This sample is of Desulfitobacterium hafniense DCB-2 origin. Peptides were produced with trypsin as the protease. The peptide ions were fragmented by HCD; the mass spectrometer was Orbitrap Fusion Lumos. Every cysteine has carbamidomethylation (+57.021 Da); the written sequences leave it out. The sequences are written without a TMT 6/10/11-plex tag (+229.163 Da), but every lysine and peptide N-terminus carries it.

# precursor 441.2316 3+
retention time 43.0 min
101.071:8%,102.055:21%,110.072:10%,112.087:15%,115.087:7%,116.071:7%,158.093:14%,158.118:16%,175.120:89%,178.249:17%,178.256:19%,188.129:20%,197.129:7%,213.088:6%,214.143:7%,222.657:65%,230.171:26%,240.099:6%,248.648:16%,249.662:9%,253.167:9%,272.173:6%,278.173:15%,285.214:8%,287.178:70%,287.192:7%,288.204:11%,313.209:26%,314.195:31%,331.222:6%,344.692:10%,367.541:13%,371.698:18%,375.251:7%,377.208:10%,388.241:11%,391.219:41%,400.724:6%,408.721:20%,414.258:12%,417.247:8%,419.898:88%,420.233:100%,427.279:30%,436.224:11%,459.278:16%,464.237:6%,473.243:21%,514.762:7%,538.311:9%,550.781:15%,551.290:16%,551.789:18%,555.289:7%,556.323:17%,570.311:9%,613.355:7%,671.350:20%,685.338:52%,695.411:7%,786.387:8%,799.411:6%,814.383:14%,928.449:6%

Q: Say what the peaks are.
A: 175.120 = y1 +R, 331.222 = y2 +R, 222.657 = y3²⁺ +L, 287.178 = y4²⁺ +E, 344.692 = y5²⁺ +D, 408.721 = y6²⁺ +Q, 473.243 = y7²⁺ +E, 377.208 = b1 +M(ox), 158.093 = y1-NH3, 313.209 = y2-H2O, 314.195 = y2-NH3, 427.279 = y3-NH3, 214.143 = y3-NH3²⁺, 556.323 = y4-NH3, 278.173 = y4-H2O²⁺, 671.350 = y5-NH3, 799.411 = y6-NH3, 928.449 = y7-NH3, 464.237 = y7-H2O²⁺, 570.311 = b3-CH4SO, 685.338 = b4-CH4SO, 814.383 = b5-CH4SO, 419.898 = precursor-CH4SO³⁺, 101.071 = imm. Q, 102.055 = imm. E, 112.087 = imm. R-NH3, 230.171 = whole tag, 420.233 = precursor-CH4SO³⁺+i

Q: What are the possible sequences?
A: M(ox)EQDELRR
P(correct): 99%

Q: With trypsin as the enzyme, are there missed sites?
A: Cleavage did not occur after R7; the total is 1.